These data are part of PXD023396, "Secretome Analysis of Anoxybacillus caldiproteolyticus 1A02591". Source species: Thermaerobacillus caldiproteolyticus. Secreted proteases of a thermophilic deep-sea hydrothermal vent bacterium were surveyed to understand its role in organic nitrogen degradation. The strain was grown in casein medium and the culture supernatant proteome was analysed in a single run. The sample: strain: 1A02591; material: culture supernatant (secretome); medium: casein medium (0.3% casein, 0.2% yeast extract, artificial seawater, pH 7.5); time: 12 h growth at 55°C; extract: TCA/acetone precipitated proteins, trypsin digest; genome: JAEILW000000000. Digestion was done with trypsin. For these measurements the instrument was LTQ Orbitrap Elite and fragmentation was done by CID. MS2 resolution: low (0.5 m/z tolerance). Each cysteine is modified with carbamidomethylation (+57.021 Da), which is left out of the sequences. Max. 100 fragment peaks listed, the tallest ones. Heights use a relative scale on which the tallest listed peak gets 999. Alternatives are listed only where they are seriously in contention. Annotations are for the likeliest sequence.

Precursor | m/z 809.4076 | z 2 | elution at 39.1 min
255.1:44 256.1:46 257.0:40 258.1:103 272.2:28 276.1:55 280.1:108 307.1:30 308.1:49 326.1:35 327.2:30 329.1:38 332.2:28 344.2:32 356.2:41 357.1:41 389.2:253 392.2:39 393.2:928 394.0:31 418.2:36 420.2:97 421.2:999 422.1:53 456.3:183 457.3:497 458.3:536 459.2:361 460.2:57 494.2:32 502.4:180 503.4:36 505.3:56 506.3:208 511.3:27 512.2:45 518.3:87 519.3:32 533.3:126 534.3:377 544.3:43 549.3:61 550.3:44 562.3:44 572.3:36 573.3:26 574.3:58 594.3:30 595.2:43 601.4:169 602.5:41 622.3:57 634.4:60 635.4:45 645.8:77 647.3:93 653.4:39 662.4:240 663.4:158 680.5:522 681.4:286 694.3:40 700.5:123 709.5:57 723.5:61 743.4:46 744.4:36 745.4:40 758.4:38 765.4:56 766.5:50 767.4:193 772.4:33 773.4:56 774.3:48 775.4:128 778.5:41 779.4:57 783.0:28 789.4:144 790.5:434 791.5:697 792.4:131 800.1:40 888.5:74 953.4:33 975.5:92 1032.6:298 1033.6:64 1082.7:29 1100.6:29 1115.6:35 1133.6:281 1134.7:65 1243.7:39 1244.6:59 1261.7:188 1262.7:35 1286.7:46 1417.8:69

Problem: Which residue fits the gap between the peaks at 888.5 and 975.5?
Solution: The two peaks differ by 87.0; this matches serine (S), residue mass 87.0.

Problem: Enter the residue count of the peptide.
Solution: A total of 16 residues.

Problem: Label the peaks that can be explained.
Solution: y_3 = 332.2 | y_5 = 518.3 | y_6 = 647.3 | y_7 = 775.4 | y_8 = 888.5 | y_9 = 975.5 | y_10 = 1032.6 | y_11 = 1133.6 | y_12 = 1261.7 | y_14 = 1417.8 | b_3 = 258.1 | b_11 = 1100.6 | b_13 = 1286.7 | y_7-NH3 = 758.4 | y_11-H2O = 1115.6 | y_12-H2O = 1243.7 | y_12-NH3 = 1244.6 | y_14-H2O++ = 700.5 | b_11-H2O = 1082.7 | a_5 = 457.3 | y_5 iso1 = 519.3 | y_10 iso1 = 1033.6 | y_11 iso1 = 1134.7 | y_12 iso1 = 1262.7

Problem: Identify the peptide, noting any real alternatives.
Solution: TVGVQTGSIQEGEANK
Estimated confidence: high, 99%
Alternative assignments: none found